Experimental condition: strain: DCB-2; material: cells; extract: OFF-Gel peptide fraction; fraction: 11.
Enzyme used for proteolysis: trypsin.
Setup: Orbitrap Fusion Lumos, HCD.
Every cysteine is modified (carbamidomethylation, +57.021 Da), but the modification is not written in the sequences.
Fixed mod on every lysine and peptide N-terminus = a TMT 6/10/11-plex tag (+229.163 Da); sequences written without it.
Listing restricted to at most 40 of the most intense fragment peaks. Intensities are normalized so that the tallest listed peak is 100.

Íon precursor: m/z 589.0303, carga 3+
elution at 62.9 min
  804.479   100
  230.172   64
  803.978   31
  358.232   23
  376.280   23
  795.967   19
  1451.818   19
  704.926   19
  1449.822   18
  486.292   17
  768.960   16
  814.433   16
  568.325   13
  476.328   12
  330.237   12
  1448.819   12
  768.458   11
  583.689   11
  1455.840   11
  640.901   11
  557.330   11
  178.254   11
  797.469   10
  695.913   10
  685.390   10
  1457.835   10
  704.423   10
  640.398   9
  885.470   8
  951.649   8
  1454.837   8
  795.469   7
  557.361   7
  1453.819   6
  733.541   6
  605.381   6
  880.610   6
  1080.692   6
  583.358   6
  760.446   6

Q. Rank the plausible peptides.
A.
- QQAQEAFKK - 99%

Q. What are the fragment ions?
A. 230.17 whole tag, 330.24 a1, 358.23 b1, 376.28 y1, 476.33 y4^2, 486.29 b2, 557.33 b3, 583.36 prec-NH3^3, 583.69 prec-NH3^3 13C, 640.40 y7^2, 640.90 y7^2 13C, 685.39 b4, 695.91 y8-NH3^2, 704.42 y8^2, 733.54 y2, 814.43 b5, 880.61 y3, 885.47 b6, 951.65 y4, 1080.69 y5

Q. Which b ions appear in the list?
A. b1, b2, b3, b4, b5 and b6.

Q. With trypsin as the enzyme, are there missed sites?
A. 1, C-terminal to K8.

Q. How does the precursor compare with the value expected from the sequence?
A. The expected m/z is 589.0240, making the error +10.6 ppm.